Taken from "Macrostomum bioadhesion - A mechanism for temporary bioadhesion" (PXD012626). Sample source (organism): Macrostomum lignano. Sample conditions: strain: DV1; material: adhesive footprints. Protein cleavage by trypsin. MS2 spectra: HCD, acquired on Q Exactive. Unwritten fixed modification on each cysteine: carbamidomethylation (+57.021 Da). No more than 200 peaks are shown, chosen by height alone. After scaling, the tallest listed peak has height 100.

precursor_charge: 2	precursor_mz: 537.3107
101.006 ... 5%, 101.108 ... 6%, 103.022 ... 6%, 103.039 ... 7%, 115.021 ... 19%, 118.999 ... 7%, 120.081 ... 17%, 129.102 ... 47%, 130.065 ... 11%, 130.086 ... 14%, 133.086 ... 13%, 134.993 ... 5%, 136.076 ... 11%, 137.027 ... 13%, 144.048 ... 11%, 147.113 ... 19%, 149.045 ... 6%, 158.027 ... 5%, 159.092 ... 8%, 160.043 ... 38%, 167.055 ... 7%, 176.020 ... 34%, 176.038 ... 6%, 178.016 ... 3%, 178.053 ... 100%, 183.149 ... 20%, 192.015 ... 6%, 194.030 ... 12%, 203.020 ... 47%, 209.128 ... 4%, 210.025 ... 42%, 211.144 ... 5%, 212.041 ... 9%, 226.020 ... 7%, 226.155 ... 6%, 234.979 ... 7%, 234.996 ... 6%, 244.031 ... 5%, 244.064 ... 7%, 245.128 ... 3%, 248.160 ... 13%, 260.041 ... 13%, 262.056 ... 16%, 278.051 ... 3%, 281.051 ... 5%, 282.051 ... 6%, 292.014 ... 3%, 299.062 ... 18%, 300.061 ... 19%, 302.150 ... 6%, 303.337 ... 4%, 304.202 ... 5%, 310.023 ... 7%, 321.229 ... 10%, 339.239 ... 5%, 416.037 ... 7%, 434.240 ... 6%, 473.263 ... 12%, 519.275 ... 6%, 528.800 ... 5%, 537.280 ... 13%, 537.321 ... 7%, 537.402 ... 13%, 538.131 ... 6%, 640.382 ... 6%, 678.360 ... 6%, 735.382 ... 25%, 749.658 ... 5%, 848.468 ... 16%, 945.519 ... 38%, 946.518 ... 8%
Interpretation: KPLGPFWTK
Match confidence: 99%
Monoisotopic mass: 1072.6070 Da
Precursor mass error: -0.1 ppm
Cleavages seen: 7 of 8
Neutral mass: 1072.607 Da
Order not fixed by the main ion series: P5-F6
Interpreted peaks: 129.10 y1-H2O; 945.52 y8; 735.38 y6; 147.11 y1; 120.08 imm. F; 848.47 y7; 130.09 y1-NH3; 248.16 y2; 473.26 y8^2; 321.23 b3-H2O; 159.09 imm. W; 946.52 y8 13C; 226.16 b2; 101.11 a1; 302.15 int. GPF; 434.24 y3; 640.38 b6; 678.36 y5; 528.80 precursor-NH3^2; 339.24 b3; 209.13 b2-NH3